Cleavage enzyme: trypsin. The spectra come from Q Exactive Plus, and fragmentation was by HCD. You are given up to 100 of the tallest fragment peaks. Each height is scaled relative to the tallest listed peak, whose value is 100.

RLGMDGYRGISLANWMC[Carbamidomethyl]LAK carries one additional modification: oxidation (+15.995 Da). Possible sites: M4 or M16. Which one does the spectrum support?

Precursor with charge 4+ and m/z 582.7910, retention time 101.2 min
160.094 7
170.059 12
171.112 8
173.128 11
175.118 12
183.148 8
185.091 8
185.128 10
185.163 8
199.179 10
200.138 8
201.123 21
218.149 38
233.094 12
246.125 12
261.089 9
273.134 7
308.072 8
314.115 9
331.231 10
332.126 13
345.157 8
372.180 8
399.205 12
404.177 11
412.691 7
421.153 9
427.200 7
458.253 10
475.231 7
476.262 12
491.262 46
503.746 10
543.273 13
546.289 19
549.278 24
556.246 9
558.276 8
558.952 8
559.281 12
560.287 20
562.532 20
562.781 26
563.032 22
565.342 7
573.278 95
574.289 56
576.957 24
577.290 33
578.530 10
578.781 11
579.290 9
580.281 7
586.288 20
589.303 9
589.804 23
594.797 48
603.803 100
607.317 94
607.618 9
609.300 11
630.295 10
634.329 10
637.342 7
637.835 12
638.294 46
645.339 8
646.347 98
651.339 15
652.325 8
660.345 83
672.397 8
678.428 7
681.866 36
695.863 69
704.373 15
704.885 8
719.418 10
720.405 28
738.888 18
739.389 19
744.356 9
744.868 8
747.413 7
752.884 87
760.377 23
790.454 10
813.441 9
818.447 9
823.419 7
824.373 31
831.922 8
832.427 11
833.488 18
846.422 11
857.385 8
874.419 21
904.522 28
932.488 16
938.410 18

Result: site M16, RLGMDGYRGISLANWM[Oxidation]C[Carbamidomethyl]LAK. Ion evidence (b(5) at 573.278, b(11) 2+ at 603.803 and b(14) 2+ at 752.884) fits M16, not M4.

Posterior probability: 99%
Fragment matches: int LG at 171.112 | int LA at 185.128 | y(2)-H2O at 200.138 | y(2)-NH3 at 201.123 | y(2) at 218.149 | int M[Oxidation]C[Carbamidomethyl] at 308.072 | y(3) at 331.231 | int C[Carbamidomethyl]LA at 345.157 | y(6)-NH3 2+ at 404.177 | y(6) 2+ at 412.691 | int M[Oxidation]C[Carbamidomethyl]L at 421.153 | b(4) at 458.253 | b(8) 2+ at 475.231 | y(4) at 491.262 | b(9) 2+ at 503.746 | b(10) 2+ at 560.287 | b(5) at 573.278 | p-NH3 4+ at 578.530 | p-NH3 4+ M+1 at 578.781 | b(11)-H2O 2+ at 594.797 | b(11) 2+ at 603.803 | b(6) at 630.295 | y(5) at 638.294 | b(12)-H2O 2+ at 651.339 | b(12) 2+ at 660.345 | b(13) 2+ at 695.863 | b(14) 2+ at 752.884 | y(6)-CH4SO at 760.377 | y(6) at 824.373 | y(7)-CH4SO at 874.419 | y(7) at 938.410